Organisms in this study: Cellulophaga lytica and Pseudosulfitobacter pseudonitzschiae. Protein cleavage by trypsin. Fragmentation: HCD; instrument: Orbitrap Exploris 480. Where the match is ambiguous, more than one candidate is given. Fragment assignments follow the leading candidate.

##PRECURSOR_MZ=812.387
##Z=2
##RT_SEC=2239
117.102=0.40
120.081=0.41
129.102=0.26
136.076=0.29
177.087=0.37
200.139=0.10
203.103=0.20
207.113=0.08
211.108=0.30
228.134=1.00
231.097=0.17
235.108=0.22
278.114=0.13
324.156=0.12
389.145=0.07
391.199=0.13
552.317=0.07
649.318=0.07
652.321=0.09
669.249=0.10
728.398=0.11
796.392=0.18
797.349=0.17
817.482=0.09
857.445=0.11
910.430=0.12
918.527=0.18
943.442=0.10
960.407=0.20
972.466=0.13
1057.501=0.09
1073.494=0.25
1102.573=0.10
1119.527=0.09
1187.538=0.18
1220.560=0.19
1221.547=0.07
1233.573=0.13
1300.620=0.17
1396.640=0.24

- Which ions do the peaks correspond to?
  177.087  y2+ +SA
324.156  y3+ +F
728.398  y6+ +KYL
857.445  y7+ +E
972.466  y8+ +D
1119.527  y9+ +F
1233.573  y10+ +N
1396.640  y11+ +Y
228.134  b2+ +VQ
391.199  b3+ +Y
1187.538  b9+
1300.620  b10+ +L
211.108  b2-NH3+
200.139  a2+
207.113  internal FS-CO
235.108  internal FS
278.114  internal YN
552.317  internal KYLF
120.081  Imm-F
136.076  Imm-Y

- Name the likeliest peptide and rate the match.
  VQYNFDEKYLFSA - high

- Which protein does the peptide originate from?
  TonB-dependent receptor plug (Celly_2491, F0RI27, Cellulophaga lytica), residues 571 to 583.

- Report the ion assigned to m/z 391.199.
  The peak at m/z 391.199 is assigned to b3+, which represents the first 3 residues (VQY), charge 1+.

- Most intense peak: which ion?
  You are looking at b2+ at m/z 228.134, which corresponds to the first 2 residues (VQ), charge 1+.

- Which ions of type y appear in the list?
  y2, y3, y6, y7, y8, y9, y10 and y11.